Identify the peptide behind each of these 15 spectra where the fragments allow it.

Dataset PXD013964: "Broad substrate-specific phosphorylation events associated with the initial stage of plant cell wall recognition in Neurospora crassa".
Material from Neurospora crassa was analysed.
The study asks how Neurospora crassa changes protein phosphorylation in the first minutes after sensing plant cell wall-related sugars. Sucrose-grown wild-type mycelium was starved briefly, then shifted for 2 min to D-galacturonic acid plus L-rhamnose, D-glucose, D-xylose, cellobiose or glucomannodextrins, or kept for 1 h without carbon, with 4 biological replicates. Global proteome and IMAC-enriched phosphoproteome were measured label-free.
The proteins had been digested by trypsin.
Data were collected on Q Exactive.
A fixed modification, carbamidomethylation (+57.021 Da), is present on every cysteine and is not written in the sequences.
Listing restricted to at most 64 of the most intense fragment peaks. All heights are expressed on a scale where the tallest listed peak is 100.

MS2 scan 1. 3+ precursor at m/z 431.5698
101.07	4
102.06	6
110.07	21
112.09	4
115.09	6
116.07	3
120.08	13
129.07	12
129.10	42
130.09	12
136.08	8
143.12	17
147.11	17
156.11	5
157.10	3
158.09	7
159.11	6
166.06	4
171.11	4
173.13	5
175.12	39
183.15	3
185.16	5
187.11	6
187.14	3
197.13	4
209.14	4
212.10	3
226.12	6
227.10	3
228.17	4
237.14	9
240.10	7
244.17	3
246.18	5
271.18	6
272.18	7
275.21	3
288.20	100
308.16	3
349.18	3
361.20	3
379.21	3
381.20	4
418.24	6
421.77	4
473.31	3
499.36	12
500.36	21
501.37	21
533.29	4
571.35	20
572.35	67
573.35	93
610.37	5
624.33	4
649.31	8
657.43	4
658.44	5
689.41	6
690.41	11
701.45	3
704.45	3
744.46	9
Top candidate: EQLSPQHVQVK
Est. probability: 0.90
Backbone bonds with an ion: 5 of 10
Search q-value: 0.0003
Order not fixed by the main ion series: E1-S4, P5-Q6, V8-Q9
Annotated peaks: y(1)-H2O (129.10), Imm-H (110.07), y(1) (147.11), y(1)-NH3 (130.09), b(2)-H2O (240.10), a(1) (102.06), y(7)++ (418.24), y(5) (610.37), y(2) (246.18), y(2)-H2O (228.17), Imm-Q (101.07), y(6)-NH3++ (361.20), y(4) (473.31)

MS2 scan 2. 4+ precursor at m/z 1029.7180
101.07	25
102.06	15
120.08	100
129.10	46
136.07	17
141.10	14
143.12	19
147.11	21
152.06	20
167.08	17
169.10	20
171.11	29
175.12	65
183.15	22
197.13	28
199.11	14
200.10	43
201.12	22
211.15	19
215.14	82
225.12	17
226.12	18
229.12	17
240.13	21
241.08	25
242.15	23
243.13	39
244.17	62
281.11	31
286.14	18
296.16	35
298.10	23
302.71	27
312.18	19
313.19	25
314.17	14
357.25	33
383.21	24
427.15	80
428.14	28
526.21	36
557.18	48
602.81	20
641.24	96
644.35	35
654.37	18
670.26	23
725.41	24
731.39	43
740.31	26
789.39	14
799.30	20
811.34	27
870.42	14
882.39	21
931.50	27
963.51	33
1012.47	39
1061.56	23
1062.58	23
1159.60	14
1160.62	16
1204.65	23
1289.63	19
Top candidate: EIAQPT[Phospho]GDKTAAQFSVS[Phospho]PSTFQSPISSSSFM[Oxidation]ASALAHR
Est. probability: 0.10
Alternative assignments: EIAQPTGDKT[Phospho]AAQFSVS[Phospho]PSTFQSPISSSSFM[Oxidation]ASALAHR, 0.05; EIAQPTGDKTAAQFSVS[Phospho]PSTFQS[Phospho]PISSSSFM[Oxidation]ASALAHR, 0.05; EIAQPT[Phospho]GDKTAAQFSVSPSTFQS[Phospho]PISSSSFM[Oxidation]ASALAHR, 0.05
The site of the modification is ambiguous.
Annotated peaks for the first candidate: Imm-F (120.08), a(2) (215.14), y(1) (175.12), b(2) (243.13), y(19)-NH3++ (1012.47), b(3)-H2O (296.16), internal-IAQ (313.19), Imm-Q (101.07), y(7) (725.41), y(3) (383.21), y(2) (312.18), y(6) (654.37), internal-PST (286.14), b(2)-H2O (225.12), a(1) (102.06), y(15)++ (789.39), b(3) (314.17)

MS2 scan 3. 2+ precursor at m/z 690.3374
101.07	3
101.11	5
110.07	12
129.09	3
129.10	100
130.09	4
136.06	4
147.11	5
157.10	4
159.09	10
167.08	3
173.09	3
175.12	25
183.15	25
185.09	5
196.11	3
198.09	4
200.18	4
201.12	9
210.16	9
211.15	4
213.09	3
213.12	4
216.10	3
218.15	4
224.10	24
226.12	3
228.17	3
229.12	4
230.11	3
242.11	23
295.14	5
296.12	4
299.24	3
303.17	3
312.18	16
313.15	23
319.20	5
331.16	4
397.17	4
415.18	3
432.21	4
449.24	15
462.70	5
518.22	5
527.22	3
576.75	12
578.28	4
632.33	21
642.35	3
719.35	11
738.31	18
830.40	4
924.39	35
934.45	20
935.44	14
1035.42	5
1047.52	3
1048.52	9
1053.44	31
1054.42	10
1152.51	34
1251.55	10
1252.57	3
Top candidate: KVVEWCEHHR
Est. probability: 0.99
Backbone bonds with an ion: 8 of 9
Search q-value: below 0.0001
Order not fixed by the main ion series: K1-V2
Annotated peaks: y(6) (924.39), y(8) (1152.51), y(7) (1053.44), y(1) (175.12), y(5) (738.31), y(2) (312.18), y(3) (449.24), y(8)++ (576.75), Imm-H (110.07), Imm-W (159.09), b(2)-H2O (210.16), internal-VE-CO (201.12), y(6)++ (462.70), y(7)-H2O (1035.42), y(7)-H2O++ (518.22), a(1) (101.11), b(2)-NH3 (211.15), internal-VE (229.12), y(4) (578.28), a(2) (200.18), y(3)-NH3 (432.21), b(2) (228.17), y(7)++ (527.22), a(3) (299.24)

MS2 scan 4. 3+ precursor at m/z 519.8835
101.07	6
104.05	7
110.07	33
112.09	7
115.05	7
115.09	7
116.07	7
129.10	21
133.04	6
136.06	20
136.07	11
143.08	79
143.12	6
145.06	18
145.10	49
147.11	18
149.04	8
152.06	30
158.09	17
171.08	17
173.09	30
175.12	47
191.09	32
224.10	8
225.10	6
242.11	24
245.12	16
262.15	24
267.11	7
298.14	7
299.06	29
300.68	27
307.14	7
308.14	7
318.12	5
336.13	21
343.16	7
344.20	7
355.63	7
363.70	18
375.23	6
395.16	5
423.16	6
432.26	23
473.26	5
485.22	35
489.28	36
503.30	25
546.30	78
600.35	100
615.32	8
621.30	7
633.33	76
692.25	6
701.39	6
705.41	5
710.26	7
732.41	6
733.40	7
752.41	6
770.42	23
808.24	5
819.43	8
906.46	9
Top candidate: SMS[Phospho]EHSSVSGGGLSR
Est. probability: 0.85
Alternative assignments: S[Phospho]MSEHSSVSGGGLSR, 0.05
The site of the modification is ambiguous.
Backbone bonds with an ion: 10 of 14
Order not fixed by the main ion series: S1-H5
Annotated peaks for the first candidate: y(6) (546.30), y(7) (633.33), y(1) (175.12), y(5) (489.28), Imm-H (110.07), a(2) (191.09), y(2) (262.15), y(4) (432.26), y(1)-NH3 (158.09), y(2)-NH3 (245.12), y(10) (906.46), y(9) (819.43), y(7)-H2O (615.32), Imm-R-NH3 (112.09), y(13)-H3PO4++ (621.30), Imm-M (104.05), y(8) (732.41), y(3) (375.23), b(7)-H2O (808.24)

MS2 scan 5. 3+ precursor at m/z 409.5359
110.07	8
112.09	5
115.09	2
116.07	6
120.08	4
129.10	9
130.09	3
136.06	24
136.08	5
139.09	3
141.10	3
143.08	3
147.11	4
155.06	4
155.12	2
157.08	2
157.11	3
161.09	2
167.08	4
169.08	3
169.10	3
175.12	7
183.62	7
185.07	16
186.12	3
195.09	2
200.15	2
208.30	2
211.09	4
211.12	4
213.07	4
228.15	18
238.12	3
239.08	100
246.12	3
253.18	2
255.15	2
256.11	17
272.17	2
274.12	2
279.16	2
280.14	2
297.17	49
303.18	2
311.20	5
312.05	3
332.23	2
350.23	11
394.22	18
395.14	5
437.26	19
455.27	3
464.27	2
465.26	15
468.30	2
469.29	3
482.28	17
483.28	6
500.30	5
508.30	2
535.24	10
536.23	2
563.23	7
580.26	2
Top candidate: S[Phospho]TGSFVVHGKK
Est. probability: 0.55
Alternative assignments: ST[Phospho]GSFVVHGKK, 0.20; STGS[Phospho]FVVHGKK, 0.10
The site of the modification is ambiguous.
Annotated peaks for the first candidate: y(1)-H2O (129.10), Imm-H (110.07), Imm-F (120.08), y(1) (147.11), y(1)-NH3 (130.09), y(4) (469.29), y(3) (332.23)

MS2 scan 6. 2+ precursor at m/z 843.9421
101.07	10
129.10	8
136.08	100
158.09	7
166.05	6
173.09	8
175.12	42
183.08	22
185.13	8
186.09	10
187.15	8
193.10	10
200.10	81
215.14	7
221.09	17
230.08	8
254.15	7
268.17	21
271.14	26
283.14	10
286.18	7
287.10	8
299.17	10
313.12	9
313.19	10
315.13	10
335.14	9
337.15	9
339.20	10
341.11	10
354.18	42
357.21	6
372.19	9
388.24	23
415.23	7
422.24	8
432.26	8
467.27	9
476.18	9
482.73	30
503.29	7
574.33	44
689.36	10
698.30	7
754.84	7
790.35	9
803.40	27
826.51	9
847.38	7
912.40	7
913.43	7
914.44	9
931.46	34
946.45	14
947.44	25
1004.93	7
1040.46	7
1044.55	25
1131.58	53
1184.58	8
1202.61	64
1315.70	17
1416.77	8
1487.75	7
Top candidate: AQATIASLQNDAASGLR
Est. probability: 0.99
Backbone bonds with an ion: 13 of 16
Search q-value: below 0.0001
Order not fixed by the main ion series: A1-Q2, S14-L16
Annotated peaks: b(2) (200.10), y(12) (1202.61), y(11) (1131.58), y(6) (574.33), b(4)-H2O (354.18), y(1) (175.12), y(9) (931.46), y(8) (803.40), b(3) (271.14), y(10) (1044.55), b(2)-NH3 (183.08), internal-ATI-H2O (268.17), y(13) (1315.70), Imm-Q (101.07), y(7) (689.36), y(9)-NH3 (914.44), b(5)-H2O (467.27), b(4) (372.19), y(14) (1416.77), internal-ND (230.08), internal-TI-CO (187.15), internal-AT (173.09), y(4) (432.26), internal-IA (185.13), b(12) (1184.58), internal-ATI (286.18), y(9)-H2O (913.43), y(5) (503.29), y(1)-NH3 (158.09), internal-TI (215.14), y(4)-NH3 (415.23), internal-ATIA (357.21)

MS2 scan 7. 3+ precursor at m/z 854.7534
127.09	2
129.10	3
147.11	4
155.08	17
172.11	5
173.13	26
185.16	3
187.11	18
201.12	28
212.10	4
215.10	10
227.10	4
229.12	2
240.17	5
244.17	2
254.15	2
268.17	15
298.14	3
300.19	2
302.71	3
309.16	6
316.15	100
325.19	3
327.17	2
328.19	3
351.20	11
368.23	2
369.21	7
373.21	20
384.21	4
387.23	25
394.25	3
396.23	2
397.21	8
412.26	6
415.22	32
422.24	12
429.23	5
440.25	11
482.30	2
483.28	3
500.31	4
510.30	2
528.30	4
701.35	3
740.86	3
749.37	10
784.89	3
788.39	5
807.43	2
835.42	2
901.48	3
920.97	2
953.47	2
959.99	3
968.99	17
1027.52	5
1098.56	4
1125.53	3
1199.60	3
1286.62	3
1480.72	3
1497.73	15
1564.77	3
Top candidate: SLDVIPGLTAPNSTAGS[Phospho]ISGRDPEK
Est. probability: 0.95
Backbone bonds with an ion: 9 of 24
Order not fixed by the main ion series: S1-L2, P6-S17, G20-D22, P23-E24
Annotated peaks: b(3) (316.15), b(4) (415.22), b(2) (201.12), a(2) (173.13), a(4) (387.23), y(3) (373.21), y(3)++ (187.11), internal-PG (155.08), y(20)-H3PO4++ (968.99), internal-IPG (268.17), y(15)-H3PO4 (1497.73), internal-PGLTA (440.25), y(15)-H3PO4++ (749.37), internal-DV (215.10), b(4)-H2O (397.21), internal-PGLT (369.21), y(10)-H3PO4 (1027.52), y(7) (788.39), y(11)-H3PO4 (1098.56), internal-PN (212.10), a(5) (500.31), internal-PE (227.10), y(1) (147.11), b(5) (528.30), y(16)-H3PO4++ (784.89), internal-LDV (328.19), y(12)-H3PO4 (1199.60), y(1)-H2O (129.10), y(8) (901.48), y(6) (701.35), b(3)-H2O (298.14), y(17)-H3PO4++ (835.42), internal-PG-CO (127.09), b(5)-H2O (510.30), internal-LD (229.12)

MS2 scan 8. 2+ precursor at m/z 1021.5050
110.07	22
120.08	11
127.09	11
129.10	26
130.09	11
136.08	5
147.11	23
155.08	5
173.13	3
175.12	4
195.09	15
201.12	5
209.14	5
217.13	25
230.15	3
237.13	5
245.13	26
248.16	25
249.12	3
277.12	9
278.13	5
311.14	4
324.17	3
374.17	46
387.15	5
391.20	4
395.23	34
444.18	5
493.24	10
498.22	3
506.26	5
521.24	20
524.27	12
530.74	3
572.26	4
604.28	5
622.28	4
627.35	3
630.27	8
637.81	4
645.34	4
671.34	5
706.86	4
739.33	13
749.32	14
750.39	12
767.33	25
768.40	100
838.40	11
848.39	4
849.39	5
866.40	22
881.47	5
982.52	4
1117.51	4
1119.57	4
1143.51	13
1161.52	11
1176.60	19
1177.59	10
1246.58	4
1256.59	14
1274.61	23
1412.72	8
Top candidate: GPSSDSVHVGHTIPFEFTK
Est. probability: 0.99
Backbone bonds with an ion: 14 of 18
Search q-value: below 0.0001
Order not fixed by the main ion series: G1-P2, S3-D5, S6-V7
Annotated peaks: y(6) (768.40), internal-PFE (374.17), y(3) (395.23), y(1)-H2O (129.10), internal-PF (245.13), internal-PF-CO (217.13), y(2) (248.16), b(8) (767.33), b(13) (1274.61), y(1) (147.11), Imm-H (110.07), b(9) (866.40), internal-PFEF (521.24), y(10) (1176.60), internal-GH (195.09), b(13)-H2O (1256.59), b(8)-H2O (749.32), a(8) (739.33), b(12)-H2O (1143.51), y(6)-H2O (750.39), y(4) (524.27), a(9) (838.40), Imm-F (120.08), y(1)-NH3 (130.09), a(2) (127.09), b(12) (1161.52), internal-FE (277.12), b(7) (630.27), y(12) (1412.72), internal-VH-CO (209.14), b(2) (155.08), internal-VH (237.13), y(4)-H2O (506.26), y(7) (881.47), y(5) (671.34), b(5) (444.18), internal-PSSD (387.15), internal-PFEFT (622.28), b(12)-H2O++ (572.26), y(8) (982.52), b(13)++ (637.81), y(12)++ (706.86), b(9)-H2O (848.39), b(4)-H2O (311.14), y(9) (1119.57), internal-FT (249.12), y(2)-H2O (230.15), internal-SVH (324.17), b(11)++ (530.74)

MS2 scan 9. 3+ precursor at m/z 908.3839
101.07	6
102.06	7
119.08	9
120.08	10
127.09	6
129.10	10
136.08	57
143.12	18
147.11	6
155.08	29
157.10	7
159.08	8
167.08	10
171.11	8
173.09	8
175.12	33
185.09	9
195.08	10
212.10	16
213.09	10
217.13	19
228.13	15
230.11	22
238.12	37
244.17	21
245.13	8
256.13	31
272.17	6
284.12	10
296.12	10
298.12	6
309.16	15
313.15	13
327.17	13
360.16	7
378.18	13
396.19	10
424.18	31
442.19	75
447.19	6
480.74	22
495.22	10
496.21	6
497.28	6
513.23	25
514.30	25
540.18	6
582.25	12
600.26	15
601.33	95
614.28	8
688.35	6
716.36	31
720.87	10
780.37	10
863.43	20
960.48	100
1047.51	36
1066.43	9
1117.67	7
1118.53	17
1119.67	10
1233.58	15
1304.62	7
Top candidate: TQT[Phospho]EATSDSYPGTADASPFDSPLER
Est. probability: 0.45
Alternative assignments: TQTEATSDS[Phospho]YPGTADASPFDSPLER, 0.35; TQTEATS[Phospho]DSYPGTADASPFDSPLER, 0.15; TQTEAT[Phospho]SDSYPGTADASPFDSPLER, 0.05
The site of the modification is ambiguous.
Annotated peaks for the first candidate: y(8) (960.48), y(5) (601.33), b(4)-H3PO4 (442.19), Imm-Y (136.08), internal-PGT-H2O (238.12), y(9) (1047.51), y(1) (175.12), internal-PGT (256.13), y(6) (716.36), internal-PG (155.08), y(4) (514.30), b(5)-H3PO4 (513.23), b(2) (230.11), y(8)++ (480.74), y(7) (863.43), internal-PF-CO (217.13), b(2)-H2O (212.10), y(11) (1233.58), b(3)-H3PO4 (313.15), internal-PGTA (327.17), b(2)-NH3 (213.09), y(15)++ (780.37), internal-SP-H2O (167.08), Imm-F (120.08), b(10)-H3PO4 (1066.43), internal-SP (185.09), b(6)-H3PO4 (614.28), internal-AT (173.09), internal-PF (245.13), internal-GT (159.08), internal-PFD (360.16), y(12) (1304.62), internal-SP-CO (157.10), Imm-E (102.06), b(4) (540.18), y(4)-NH3 (497.28), Imm-Q (101.07), internal-PG-CO (127.09), internal-SPFD (447.19)

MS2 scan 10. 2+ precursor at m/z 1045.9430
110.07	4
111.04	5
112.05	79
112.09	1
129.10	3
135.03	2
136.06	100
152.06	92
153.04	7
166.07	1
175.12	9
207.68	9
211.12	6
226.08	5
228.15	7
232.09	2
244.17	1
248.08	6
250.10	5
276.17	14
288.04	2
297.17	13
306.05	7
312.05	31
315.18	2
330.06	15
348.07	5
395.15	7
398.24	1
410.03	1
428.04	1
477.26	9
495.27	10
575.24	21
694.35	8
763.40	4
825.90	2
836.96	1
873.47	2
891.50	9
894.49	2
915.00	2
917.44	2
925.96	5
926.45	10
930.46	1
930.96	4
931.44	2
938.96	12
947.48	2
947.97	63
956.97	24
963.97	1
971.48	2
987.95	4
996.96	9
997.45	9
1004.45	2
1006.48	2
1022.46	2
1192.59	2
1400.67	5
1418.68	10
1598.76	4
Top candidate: ARS[Phospho]PT[Phospho]PEGEDKGSTLETR
Est. probability: 0.90
Backbone bonds with an ion: 8 of 17
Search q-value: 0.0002
Order not fixed by the main ion series: A1-R2, P4-T5, P6-E7, G8-D10, G12-E16
Annotated peaks: b(5)-H3PO4 (575.24), y(2) (276.17), b(3)-H3PO4 (297.17), y(13) (1418.68), y(1) (175.12), y(8) (891.50), parent-H3PO4++ (996.96), b(2) (228.15), b(3) (395.15), b(2)-NH3 (211.12), y(13)-H2O (1400.67), y(7) (763.40), y(15)-H3PO4 (1598.76), y(11) (1192.59), y(8)-H2O (873.47), Imm-R-NH3 (112.09)

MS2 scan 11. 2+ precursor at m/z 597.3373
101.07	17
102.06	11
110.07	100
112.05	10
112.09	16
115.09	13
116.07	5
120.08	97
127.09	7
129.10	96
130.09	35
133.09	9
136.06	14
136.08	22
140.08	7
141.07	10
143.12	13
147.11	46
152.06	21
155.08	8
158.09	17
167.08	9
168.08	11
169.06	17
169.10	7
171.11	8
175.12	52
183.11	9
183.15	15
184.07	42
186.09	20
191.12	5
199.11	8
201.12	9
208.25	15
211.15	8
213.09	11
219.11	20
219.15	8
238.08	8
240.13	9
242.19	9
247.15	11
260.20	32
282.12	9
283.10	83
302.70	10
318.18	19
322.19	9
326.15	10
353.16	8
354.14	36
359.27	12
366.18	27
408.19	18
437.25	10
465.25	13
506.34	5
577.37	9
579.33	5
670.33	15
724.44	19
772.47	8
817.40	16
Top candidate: QGNAVFAFVLK
Est. probability: 0.99
Backbone bonds with an ion: 7 of 10
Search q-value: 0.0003
Order not fixed by the main ion series: Q1-G2, N3-V5
Annotated peaks: Imm-F (120.08), y(1)-H2O (129.10), b(3)-NH3 (283.10), y(1) (147.11), b(4)-NH3 (354.14), y(1)-NH3 (130.09), y(2) (260.20), internal-FAF (366.18), b(2) (186.09), internal-AVF (318.18), y(6) (724.44), a(1) (101.07), a(2) (158.09), b(2)-NH3 (169.06), b(8)-H2O (817.40), b(7)-H2O (670.33), internal-VFAF (465.25), y(3) (359.27), b(2)-H2O (168.08), y(2)-H2O (242.19), b(3)-H2O (282.12), y(5) (577.37), b(4)-H2O (353.16), y(4) (506.34)

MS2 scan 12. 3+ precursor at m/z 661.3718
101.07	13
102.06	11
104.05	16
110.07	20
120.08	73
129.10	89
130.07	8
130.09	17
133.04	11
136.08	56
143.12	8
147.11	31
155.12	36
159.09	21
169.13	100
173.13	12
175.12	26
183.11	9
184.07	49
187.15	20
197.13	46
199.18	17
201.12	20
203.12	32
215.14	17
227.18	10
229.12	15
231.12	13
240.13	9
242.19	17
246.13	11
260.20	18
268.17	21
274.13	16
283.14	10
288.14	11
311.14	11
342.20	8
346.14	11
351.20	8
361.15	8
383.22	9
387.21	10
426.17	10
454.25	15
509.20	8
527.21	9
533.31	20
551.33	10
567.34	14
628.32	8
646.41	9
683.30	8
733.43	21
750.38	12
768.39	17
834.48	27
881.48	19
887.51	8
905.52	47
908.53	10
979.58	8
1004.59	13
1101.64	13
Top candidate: IKYFDTIPVATSLCILK
Est. probability: 0.99
Backbone bonds with an ion: 11 of 16
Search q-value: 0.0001
Order not fixed by the main ion series: I1-K2, Y3-T6, S12-L13
Annotated peaks: y(1)-H2O (129.10), Imm-F (120.08), Imm-Y (136.08), y(8) (905.52), y(1) (147.11), y(7) (834.48), y(6) (733.43), internal-PVA (268.17), y(3)++ (187.15), y(4) (533.31), b(7) (881.48), y(2) (260.20), y(1)-NH3 (130.09), b(2) (242.19), b(6) (768.39), y(10) (1101.64), y(9) (1004.59), b(6)-H2O (750.38), Imm-C(cam) (133.04), internal-YFD (426.17), y(10)++ (551.33), internal-LCI (387.21), internal-SLC (361.15), y(8)-H2O (887.51)

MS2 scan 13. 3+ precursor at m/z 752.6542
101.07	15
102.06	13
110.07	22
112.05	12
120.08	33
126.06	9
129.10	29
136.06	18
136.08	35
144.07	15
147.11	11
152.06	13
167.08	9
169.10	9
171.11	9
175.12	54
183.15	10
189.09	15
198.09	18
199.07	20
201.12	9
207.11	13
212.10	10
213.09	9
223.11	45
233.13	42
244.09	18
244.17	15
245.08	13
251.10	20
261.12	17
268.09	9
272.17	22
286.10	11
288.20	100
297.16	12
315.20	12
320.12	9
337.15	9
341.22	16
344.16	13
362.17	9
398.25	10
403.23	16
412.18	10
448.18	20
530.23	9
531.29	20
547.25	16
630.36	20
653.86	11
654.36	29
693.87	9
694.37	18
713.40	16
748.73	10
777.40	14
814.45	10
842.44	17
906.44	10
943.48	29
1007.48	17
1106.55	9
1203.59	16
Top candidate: SYSQVDQT[Phospho]PYTEM[Oxidation]VQDLR
Est. probability: 0.65
Alternative assignments: SYS[Phospho]QVDQTPYTEM[Oxidation]VQDLR, 0.30
The site of the modification is ambiguous.
Annotated peaks for the first candidate: y(2) (288.20), y(1) (175.12), a(2) (223.11), Imm-Y (136.08), y(8)-CH4SO (943.48), b(2) (251.10), y(4) (531.29), b(4)-H2O (448.18), y(5) (630.36), y(8) (1007.48), y(7)-CH4SO (842.44), y(6)-CH4SO (713.40), y(3) (403.23), b(5)-H2O (547.25), Imm-Q (101.07), y(6) (777.40), internal-PYT-H2O (344.16), Imm-E (102.06), y(7) (906.44), b(3)-H2O (320.12), internal-PYT (362.17), y(9)-CH4SO (1106.55)

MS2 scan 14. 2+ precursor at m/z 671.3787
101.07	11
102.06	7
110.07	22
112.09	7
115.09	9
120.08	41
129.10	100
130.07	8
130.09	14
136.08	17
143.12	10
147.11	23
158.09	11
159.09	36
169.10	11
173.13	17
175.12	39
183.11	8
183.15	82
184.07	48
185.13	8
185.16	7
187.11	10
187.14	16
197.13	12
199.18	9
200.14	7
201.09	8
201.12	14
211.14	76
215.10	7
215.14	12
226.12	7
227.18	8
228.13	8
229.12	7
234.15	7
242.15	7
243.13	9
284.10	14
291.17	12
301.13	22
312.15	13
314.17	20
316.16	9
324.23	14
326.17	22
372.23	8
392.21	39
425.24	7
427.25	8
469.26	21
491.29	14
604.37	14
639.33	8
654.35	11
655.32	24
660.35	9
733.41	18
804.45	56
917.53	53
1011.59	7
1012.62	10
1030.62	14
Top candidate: VDPLIAELVTGSK
Est. probability: 0.90
Backbone bonds with an ion: 11 of 12
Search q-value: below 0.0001
Order not fixed by the main ion series: V1-D2
Annotated peaks: y(1)-H2O (129.10), y(8) (804.45), y(9) (917.53), y(4) (392.21), y(1) (147.11), internal-DPL (326.17), internal-IAE (314.17), y(7) (733.41), y(5) (491.29), internal-PLI (324.23), y(1)-NH3 (130.09), y(6) (604.37), y(10) (1030.62), b(3) (312.15), y(3) (291.17), a(2) (187.11), internal-LIAE (427.25), b(4) (425.24), b(2) (215.10), Imm-E (102.06), y(2) (234.15)

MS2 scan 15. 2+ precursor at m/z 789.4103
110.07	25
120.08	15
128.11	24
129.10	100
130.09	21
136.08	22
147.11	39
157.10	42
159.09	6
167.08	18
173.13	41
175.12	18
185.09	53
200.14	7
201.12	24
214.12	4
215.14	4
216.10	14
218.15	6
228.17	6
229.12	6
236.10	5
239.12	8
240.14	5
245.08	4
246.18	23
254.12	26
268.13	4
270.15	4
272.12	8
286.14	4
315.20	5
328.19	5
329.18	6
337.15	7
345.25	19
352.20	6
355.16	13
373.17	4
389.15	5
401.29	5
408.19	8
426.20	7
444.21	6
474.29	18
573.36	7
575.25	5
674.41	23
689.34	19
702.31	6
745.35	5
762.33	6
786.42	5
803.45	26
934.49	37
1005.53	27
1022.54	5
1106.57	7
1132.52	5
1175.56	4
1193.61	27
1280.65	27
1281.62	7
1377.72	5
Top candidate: VTPSSTAMETVEVVK
Est. probability: 0.99
Backbone bonds with an ion: 13 of 14
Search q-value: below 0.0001
Order not fixed by the main ion series: V1-T2
Annotated peaks: y(1)-H2O (129.10), internal-PS (185.09), internal-PS-CO (157.10), a(2) (173.13), y(1) (147.11), y(8) (934.49), y(11) (1193.61), y(12) (1280.65), y(9) (1005.53), internal-PSS-H2O (254.12), y(7) (803.45), b(2) (201.12), y(2) (246.18), y(6) (674.41), y(1)-NH3 (130.09), y(13)++ (689.34), y(3) (345.25), internal-PS-H2O (167.08), y(4) (474.29), internal-PSS (272.12), y(10) (1106.57), y(5) (573.36), y(2)-H2O (228.17), internal-PSSTA (444.21), internal-VE (229.12), y(7)-NH3 (786.42), internal-VEV (328.19), internal-PSSTAM (575.25), internal-TPS (286.14), internal-TPS-H2O (268.13), internal-TPSS (373.17)